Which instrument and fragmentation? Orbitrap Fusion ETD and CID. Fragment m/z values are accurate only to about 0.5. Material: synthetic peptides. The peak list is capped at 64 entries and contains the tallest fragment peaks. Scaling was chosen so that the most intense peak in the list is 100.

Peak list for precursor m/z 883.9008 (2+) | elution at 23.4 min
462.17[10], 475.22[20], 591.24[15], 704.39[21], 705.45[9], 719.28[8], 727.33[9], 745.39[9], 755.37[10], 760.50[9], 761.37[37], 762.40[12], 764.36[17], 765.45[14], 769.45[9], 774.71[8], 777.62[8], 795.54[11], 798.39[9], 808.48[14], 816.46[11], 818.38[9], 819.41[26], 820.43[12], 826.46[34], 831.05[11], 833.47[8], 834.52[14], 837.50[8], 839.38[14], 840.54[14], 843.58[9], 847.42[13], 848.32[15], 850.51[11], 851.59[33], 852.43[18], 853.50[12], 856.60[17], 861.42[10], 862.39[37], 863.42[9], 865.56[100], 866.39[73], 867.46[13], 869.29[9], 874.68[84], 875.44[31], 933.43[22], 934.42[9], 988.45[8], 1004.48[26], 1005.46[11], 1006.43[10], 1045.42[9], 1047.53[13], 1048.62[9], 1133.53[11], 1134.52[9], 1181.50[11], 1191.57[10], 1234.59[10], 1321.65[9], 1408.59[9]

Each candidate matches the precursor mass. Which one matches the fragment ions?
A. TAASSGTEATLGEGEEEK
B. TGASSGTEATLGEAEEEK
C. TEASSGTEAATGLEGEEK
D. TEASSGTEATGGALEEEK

Pick C, TEASSGTEAATGLEGEEK. In terms of matched b and y ions, the counts are 9 for A, 5 for B, 12 for C and 6 for D.

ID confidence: 99%
Annotated peaks:
y4+	462.17
y5+	591.24
y6+	704.39
y7+	761.37
y8+	862.39
y9+	933.43
y10+	1004.48
y11+	1133.53
y12+	1234.59
y17++	833.47
b8-H2O+	745.39
b11-H2O+	988.45
b12-H2O+	1045.42
precursor-H2O++	874.68
y6+ M+1	705.45
y7+ M+1	762.40
y8+ M+1	863.42
y9+ M+1	934.42
y10+ M+1	1005.46
y11+ M+1	1134.52